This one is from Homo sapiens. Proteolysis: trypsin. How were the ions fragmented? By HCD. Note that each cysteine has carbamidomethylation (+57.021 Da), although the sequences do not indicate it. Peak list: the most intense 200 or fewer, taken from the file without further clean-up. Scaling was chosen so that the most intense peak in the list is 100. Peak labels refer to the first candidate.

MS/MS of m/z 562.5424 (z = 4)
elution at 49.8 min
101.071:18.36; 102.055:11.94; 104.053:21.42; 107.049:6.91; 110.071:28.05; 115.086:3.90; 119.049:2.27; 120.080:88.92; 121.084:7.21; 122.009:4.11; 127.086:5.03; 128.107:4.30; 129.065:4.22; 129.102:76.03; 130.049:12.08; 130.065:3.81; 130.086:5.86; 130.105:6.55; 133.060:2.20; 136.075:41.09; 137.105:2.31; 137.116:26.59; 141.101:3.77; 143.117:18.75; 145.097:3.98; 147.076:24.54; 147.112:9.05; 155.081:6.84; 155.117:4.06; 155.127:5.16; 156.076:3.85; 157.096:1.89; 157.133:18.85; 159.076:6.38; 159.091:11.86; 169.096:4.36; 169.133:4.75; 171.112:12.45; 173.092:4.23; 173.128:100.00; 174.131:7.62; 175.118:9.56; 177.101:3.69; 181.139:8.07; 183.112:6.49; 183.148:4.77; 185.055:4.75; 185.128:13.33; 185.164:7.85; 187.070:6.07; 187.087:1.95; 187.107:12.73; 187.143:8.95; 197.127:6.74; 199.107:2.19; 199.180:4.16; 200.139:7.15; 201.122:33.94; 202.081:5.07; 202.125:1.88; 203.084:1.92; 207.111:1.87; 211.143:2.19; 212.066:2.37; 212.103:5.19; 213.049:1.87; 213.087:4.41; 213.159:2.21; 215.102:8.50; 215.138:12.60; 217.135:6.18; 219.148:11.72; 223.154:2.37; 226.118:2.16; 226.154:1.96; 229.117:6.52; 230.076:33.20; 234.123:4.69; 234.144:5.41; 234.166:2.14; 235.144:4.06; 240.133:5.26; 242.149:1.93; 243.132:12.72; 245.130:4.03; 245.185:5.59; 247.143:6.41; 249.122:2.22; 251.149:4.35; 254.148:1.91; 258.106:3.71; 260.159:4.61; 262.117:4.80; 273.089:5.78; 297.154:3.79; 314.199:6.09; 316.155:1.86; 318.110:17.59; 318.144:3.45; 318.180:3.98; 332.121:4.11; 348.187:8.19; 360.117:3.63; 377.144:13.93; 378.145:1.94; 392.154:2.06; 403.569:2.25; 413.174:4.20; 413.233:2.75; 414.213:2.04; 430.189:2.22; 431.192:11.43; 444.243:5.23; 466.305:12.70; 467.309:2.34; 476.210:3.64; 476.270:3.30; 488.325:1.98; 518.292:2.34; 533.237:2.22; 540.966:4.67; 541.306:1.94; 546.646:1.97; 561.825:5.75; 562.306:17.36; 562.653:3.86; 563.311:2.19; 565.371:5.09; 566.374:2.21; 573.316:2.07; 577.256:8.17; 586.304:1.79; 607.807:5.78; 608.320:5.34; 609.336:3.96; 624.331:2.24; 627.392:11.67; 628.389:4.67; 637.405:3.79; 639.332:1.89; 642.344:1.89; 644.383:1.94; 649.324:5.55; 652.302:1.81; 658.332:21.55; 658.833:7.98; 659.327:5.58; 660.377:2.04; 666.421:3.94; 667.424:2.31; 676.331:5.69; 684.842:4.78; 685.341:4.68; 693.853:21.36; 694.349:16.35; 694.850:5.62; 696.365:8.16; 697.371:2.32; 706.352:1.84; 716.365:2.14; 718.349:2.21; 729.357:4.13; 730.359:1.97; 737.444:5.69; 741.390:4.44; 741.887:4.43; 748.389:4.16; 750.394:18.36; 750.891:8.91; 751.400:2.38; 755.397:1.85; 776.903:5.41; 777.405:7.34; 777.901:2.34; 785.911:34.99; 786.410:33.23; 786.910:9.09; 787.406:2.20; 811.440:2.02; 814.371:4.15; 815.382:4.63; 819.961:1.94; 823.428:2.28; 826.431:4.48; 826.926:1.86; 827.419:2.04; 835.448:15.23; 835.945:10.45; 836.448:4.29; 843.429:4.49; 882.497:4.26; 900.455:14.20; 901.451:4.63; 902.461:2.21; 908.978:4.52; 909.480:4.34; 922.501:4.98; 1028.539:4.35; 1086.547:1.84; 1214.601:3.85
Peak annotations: E immonium (102.055); F immonium (120.080); F immonium iso1 (121.084); y1-H2O (129.102); y1-NH3 (130.086); Y immonium (136.075); internal VA-CO (143.117); internal AT-CO (145.097); y1 (147.112); internal AT-H2O (155.081); internal AL-CO (157.133); internal TG (159.076); internal VA (171.112); internal AT (173.092); a2 (173.128); a2 iso1 (174.131); b2-H2O (183.112); internal AL (185.128); internal GE (187.070); internal VD-CO (187.107); b2 (201.122); internal NS (202.081); b2 iso1 (202.125); internal VD (215.102); internal FV-CO (219.148); internal DN (230.076); internal NF-CO (234.123); y2 (234.144); internal FV (247.143); internal NF (262.117); internal FVA (318.180); y3 (348.187); internal DNF (377.144); internal DNF iso1 (378.145); b4 (430.189); internal VDNF (476.210); b5 (577.256); y11 2+ (607.807); y12-H2O 2+ (649.324); y12 2+ (658.332); y12 2+ iso1 (658.833); b6 (676.331); y13-H2O 2+ (684.842); y13-H2O 2+ iso1 (685.341); y13 2+ (693.853); y13 2+ iso1 (694.349); y13 2+ iso2 (694.850); y6 (696.365); y6 iso1 (697.371); b7-H2O (729.357); b7-H2O iso1 (730.359); y14-H2O 2+ (741.390); y14-H2O 2+ iso1 (741.887); y14 2+ (750.394); y14 2+ iso1 (750.891); y15-H2O 2+ (776.903); y15-NH3 2+ (777.405); y15-NH3 2+ iso1 (777.901); y15 2+ (785.911); y15 2+ iso1 (786.410); y15 2+ iso2 (786.910); y15 2+ iso3 (787.406); y16-H2O 2+ (826.431); y16-H2O 2+ iso1 (826.926); y16 2+ (835.448); y16 2+ iso1 (835.945); y16 2+ iso2 (836.448); y7 (843.429); y8 (900.455); y8 iso1 (901.451); y8 iso2 (902.461); y17 2+ (908.978); y17 2+ iso1 (909.480); y9 (1028.539); y11 (1214.601)
Proposed sequence: TVDNFVALATGEKGFGYKNSK at M+1 (confidence 0.90)
Formula: C101H156N26O32 | Theoretical neutral mass: 2245.1379 Da | Protein match: Peptidyl-prolyl cis-trans isomerase B (PPIB, P23284) | Organism: Homo sapiens | Precursor neutral mass: 2246.140 Da (M+1 peak) | Residues the ladder does not order: T1-V2, D3-N4, G11-E12, G16-K18